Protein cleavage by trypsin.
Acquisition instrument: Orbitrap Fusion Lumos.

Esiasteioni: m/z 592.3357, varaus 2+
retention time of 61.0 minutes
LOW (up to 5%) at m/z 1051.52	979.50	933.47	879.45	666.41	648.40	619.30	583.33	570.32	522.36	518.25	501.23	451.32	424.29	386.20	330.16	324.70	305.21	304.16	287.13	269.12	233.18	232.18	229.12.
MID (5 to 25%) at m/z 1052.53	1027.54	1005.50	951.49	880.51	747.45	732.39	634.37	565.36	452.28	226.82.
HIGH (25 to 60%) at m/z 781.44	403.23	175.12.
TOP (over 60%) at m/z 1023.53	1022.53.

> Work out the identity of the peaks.
175.12,y1 +R
304.16,y2 +E
403.23,y3 +V
518.25,y4 +D
619.30,y5 +T
732.39,y6 +I
452.28,b1 +[+304.2071]-F
565.36,b2 +I
666.41,b3 +T
781.44,b4 +D
880.51,b5 +V
287.13,y2-NH3
386.20,y3-NH3
501.23,y4-NH3
648.40,b3-H2O
424.29,a1
583.33,parent-H2O²⁺
330.16,ITD internal
305.21,whole tag

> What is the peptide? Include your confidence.
[+304.2071]-FITDVER, probability 99%

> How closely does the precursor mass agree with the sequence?
The calculated m/z comes out at 592.3357, for an error of -0.1 ppm.

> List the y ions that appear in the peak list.
y1, y2, y3, y4, y5 and y6.